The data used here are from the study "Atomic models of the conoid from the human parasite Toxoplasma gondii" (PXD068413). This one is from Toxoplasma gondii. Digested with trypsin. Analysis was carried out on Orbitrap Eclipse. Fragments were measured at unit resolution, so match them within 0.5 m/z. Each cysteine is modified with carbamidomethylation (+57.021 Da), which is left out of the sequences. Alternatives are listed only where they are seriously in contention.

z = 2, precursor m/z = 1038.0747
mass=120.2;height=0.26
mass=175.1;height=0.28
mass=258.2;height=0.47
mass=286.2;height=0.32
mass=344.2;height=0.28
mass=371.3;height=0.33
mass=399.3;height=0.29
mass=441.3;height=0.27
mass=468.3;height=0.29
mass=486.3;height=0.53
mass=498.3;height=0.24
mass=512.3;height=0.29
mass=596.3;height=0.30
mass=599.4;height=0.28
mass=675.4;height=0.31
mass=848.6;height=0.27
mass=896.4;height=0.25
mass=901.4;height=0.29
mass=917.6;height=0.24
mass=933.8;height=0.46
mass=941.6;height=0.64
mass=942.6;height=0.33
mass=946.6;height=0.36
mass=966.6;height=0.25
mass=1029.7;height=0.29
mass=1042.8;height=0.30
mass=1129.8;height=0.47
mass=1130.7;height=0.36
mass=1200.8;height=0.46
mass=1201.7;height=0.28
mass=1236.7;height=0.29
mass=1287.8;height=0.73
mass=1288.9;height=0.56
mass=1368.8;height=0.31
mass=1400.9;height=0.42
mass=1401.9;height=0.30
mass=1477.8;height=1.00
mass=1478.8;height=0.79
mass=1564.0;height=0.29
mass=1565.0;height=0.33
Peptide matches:
1. LGDLLYLSASTPAAVVDTLR 0.99
Modified residues: none
Chemical formula: C93H155N23O30
Calculated monoisotopic mass: 2074.1310 Da
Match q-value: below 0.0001
Source protein: Myosin head (Motor domain) domain-containing protein (TGME49_291020, S8F3J9)
Residues: 507-526
Protein's organism: Toxoplasma gondii
Neutral mass: 2074.135 Da
Peak labels:
175.1  y(1)
941.6  y(9)
1042.8  y(10)
1129.8  y(11)
1200.8  y(12)
1287.8  y(13)
1400.9  y(14)
1564.0  y(15)
286.2  b(3)
399.3  b(4)
512.3  b(5)
675.4  b(6)
946.6  b(9)
258.2  a(3)
371.3  a(4) or y(3)-H2O
942.6  y(9) M+1
1130.7  y(11) M+1
1201.7  y(12) M+1
1288.9  y(13) M+1
1401.9  y(14) M+1
1565.0  y(15) M+1